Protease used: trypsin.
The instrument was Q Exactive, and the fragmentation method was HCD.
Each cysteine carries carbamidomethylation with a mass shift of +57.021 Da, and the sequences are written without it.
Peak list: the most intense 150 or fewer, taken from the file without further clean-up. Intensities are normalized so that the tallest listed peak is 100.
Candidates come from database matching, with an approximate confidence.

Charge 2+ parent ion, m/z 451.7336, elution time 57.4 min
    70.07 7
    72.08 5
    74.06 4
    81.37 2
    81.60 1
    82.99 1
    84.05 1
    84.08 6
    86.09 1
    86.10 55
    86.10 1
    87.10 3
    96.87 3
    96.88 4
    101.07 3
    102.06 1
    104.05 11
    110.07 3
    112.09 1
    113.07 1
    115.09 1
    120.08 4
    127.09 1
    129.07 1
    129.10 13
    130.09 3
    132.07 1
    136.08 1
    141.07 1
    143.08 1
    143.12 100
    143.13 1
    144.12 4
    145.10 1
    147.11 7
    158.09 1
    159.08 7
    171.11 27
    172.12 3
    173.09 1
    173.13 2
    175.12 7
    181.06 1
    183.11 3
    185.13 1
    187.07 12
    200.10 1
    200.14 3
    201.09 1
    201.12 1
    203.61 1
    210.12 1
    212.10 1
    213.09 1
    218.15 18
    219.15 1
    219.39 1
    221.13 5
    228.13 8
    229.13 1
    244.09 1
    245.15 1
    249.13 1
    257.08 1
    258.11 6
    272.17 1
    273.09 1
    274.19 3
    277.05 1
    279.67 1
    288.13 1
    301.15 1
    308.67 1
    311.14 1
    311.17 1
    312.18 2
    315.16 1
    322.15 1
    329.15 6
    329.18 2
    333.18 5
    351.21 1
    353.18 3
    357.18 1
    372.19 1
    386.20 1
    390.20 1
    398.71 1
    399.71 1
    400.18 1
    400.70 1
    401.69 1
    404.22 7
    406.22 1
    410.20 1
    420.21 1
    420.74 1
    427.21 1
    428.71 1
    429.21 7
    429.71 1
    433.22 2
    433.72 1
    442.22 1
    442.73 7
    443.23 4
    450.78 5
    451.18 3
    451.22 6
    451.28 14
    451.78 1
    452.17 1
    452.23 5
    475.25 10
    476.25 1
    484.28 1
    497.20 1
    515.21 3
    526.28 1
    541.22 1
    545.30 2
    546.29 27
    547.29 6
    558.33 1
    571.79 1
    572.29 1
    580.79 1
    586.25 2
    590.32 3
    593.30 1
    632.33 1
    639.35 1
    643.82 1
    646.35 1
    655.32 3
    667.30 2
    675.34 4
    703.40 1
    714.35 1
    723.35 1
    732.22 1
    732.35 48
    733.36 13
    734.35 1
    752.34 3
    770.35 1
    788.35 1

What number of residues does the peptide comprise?
It contains 10 residues.

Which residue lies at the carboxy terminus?
Lysine, K.

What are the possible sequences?
GLGEAAAN[+0.9840]AK
Confidence in the match: 99%

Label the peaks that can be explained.
a2	143.12
imm(L/I)	86.10
y8	732.35
y6	546.29
b2	171.11
y2	218.15
y8 isotope	733.36
y1-H2O	129.10
int. GE	187.07
y5	475.25
b3	228.13
int. GE-CO	159.08
y4	404.22
precursor-H2O(2+)	442.73
y1	147.11
imm(K-NH3)	84.08
int. GEAA	329.15
int. GEA	258.11
y6 isotope	547.29
y3	333.18
a2 isotope	144.12
y7	675.34
precursor-H2O(2+) isotope	443.23
a3	200.14
y1-NH3	130.09
b2 isotope	172.12
imm(L/I) isotope	87.10
b8-H2O	667.30
a4	329.18
y8-H2O	714.35
imm(E)	102.06
y2 isotope	219.15
y5 isotope	476.25
imm(E-H2O)	84.05
int. EA-CO	173.09
y2-NH3	201.12
int. AA	143.08
b5-H2O	410.20
y8 2nd isotope	734.35
int. AA-CO	115.09
b4	357.18
int. EA	201.09
b3-H2O	210.12